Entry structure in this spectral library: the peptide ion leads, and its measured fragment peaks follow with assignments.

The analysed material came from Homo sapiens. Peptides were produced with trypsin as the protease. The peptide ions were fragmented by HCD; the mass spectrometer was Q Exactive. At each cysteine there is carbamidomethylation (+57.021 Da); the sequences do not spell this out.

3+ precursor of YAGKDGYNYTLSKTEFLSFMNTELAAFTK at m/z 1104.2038
120.0804 28 F immonium
129.1017 100 y1-H2O
130.0859 10 y1-NH3
136.0751 46 Y immonium
138.0544 9
147.1121 21 y1
186.1228 56 GK internal
204.0857 8
207.1118 34 a2
216.1332 24 SK internal
230.1488 10 y2-H2O
231.0958 11 TE internal
235.1065 28 b2
248.1593 42 y2
257.1595 10 AGK internal
378.1638 14 TEF internal
395.2270 39 y3
420.2219 12 b4
466.2640 38 y4
517.2379 10 b5-H2O
535.2484 29 b5
537.3022 28 y5
592.2679 8 b6
593.2813 9
650.3848 22 y6
706.3773 15
755.3312 19 b7
779.4290 13 y7
781.8746 11 b14++
837.3884 8 b15-H2O++
846.3969 14 b15++
869.3737 12 b8
880.4763 18 y8
906.4349 8
919.9300 13 b16++
962.4687 9
967.9651 8 b17-NH3++
976.4744 17 b17++
994.5159 40 y9
1019.9785 8 b18++
1020.4922 12
1026.4958 9
1032.4385 16 b9
1033.4557 12
1084.5221 7 b19-H2O++
1093.5260 9 b19++
1098.5359 15
1099.5190 13
1125.5547 48 y10
1133.4849 12 b10
1246.5688 22 b11
1272.6216 41 y11
1333.6007 13 b12
1341.6409 7 y12-H2O
1342.6351 8 y12-NH3
1359.6542 78 y12
1388.6786 9 y24++
1446.1885 8 y25++
1446.6897 17 y25++ isotope
1461.6908 8 b13
1472.7389 27 y13
1619.8077 20 y14
1748.8392 9 y15
1849.9015 13 y16
Posterior probability: 0.99